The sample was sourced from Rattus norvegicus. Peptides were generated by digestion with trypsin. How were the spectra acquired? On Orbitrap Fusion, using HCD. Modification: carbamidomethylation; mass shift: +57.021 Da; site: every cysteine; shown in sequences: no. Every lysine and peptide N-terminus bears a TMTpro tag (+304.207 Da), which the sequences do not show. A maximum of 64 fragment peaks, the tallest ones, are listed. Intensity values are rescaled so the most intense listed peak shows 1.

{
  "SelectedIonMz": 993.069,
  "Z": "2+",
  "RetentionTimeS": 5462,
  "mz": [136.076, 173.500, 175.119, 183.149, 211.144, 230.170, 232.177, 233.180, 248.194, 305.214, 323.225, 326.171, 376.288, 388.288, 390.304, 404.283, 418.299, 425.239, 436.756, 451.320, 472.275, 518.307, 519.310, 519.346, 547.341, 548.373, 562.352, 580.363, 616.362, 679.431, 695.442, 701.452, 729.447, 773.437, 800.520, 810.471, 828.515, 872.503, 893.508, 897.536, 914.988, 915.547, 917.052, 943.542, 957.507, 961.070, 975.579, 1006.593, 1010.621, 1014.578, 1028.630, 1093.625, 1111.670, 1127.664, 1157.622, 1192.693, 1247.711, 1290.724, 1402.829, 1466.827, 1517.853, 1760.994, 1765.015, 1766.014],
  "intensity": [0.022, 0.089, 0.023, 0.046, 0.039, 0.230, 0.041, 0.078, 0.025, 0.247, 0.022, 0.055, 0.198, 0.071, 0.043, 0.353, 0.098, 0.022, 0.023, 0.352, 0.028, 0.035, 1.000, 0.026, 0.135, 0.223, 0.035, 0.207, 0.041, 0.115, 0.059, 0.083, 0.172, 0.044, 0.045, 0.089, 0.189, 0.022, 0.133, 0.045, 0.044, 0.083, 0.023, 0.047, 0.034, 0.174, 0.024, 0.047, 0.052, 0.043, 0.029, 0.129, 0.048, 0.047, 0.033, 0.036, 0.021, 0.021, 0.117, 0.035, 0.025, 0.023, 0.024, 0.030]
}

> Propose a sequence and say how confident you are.
VDPLVSLM(+15.99)MVEK
How sure: 98%

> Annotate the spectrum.
519.310 (b2), 404.283 (b1), 451.320 (y1), 305.214 (cleaved tag), 580.363 (y2), 376.288 (a1), 828.515 (b5), 961.070 (parent-CH4SO^2), 729.447 (b4), 893.508 (y5-CH4SO), 1093.625 (y7-CH4SO), 1402.829 (y10-CH4SO), 679.431 (y3), 810.471 (y4), 915.547 (b6), 701.452 (a4), 326.171 (internal DPL), 1010.621 (b7-H2O), 1111.670 (b8-CH4SO), 1006.593 (y6-CH4SO), 183.149 (internal PL-CO), 897.536 (b6-H2O), 800.520 (a5), 616.362 (b3), 211.144 (internal PL), 1192.693 (y8-CH4SO), 1466.827 (y10), 562.352 (y2-H2O), 957.507 (y5), 1157.622 (y7), 1028.630 (b7), 1517.853 (y11-CH4SO), 425.239 (internal DPLV)

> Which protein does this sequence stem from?
26S proteasome regulatory subunit 8 (Psmc5, P62198), residues 131 to 142.

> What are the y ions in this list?
y1, y2, y3, y4, y5, y7 and y10.

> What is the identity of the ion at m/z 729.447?
What appears at m/z 729.447 is b4, namely the first 4 residues (VDPL), charge 1+.

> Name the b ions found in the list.
b1, b2, b3, b4, b5, b6 and b7.